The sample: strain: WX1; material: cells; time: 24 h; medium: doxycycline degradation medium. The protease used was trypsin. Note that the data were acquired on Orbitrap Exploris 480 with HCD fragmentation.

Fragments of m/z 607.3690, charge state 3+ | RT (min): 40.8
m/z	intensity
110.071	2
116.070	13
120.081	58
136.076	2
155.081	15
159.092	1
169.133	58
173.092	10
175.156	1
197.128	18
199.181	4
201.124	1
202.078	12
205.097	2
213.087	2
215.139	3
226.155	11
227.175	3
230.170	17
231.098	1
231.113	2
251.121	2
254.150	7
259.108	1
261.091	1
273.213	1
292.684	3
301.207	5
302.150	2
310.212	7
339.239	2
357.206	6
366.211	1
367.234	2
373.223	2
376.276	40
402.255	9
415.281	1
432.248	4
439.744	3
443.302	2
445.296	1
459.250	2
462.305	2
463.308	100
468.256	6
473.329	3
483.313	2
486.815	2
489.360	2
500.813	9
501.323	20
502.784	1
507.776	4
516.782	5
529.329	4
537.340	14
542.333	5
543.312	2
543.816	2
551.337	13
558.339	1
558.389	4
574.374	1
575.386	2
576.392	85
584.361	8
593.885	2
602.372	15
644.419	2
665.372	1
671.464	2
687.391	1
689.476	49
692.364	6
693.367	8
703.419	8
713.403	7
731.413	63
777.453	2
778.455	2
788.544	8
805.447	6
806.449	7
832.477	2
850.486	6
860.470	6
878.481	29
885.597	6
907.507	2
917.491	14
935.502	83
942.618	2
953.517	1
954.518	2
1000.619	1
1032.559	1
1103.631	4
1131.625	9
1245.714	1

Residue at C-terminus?
The residue is lysine (K).

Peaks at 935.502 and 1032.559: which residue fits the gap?
Gap: 97.057 | Match: proline (P) | Residue mass: 97.053

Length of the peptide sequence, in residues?
Length: 13 residues.

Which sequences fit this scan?
[+229.1629]-ATVTEFGPVLLSK[+229.1629]
Est. probability: 99%

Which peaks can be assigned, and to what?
{"y1": 376.276, "y2": 463.308, "y3": 576.392, "y4": 689.476, "y5": 788.544, "y6": 885.597, "y6^2": 443.302, "y7": 942.618, "b1": 301.207, "b2": 402.255, "b3": 501.323, "b4": 602.372, "b5": 731.413, "b6": 878.481, "b7": 935.502, "b8": 1032.559, "b9": 1131.625, "y2-18": 445.296, "y4-18": 671.464, "b3-18": 483.313, "b4-18": 584.361, "b5-18": 713.403, "b6-18": 860.470, "b7-18": 917.491, "a1": 273.213, "a3": 473.329, "a4": 574.374, "a5": 703.419, "a6": 850.486, "a7": 907.507, "a9": 1103.631, "internal-GP": 155.081, "internal-PV-28": 169.133, "internal-PV": 197.128, "internal-LL-28": 199.181, "internal-TV": 201.124, "internal-FG": 205.097, "internal-TE-18": 213.087, "internal-LL": 227.175, "internal-TE": 231.098, "internal-GPV": 254.150, "internal-FGP": 302.150, "internal-PVL": 310.212, "internal-GPVL": 367.234, "imm(F)": 120.081, "intact tag": 230.170}

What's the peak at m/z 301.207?
The peak at m/z 301.207 is b1: the first residue (A), charge 1+.

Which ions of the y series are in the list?
y1, y2, y3, y4, y5, y6 and y7.

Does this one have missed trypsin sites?
It has none.

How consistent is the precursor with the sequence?
Calculation gives m/z 607.3693, hence an error of -0.5 ppm.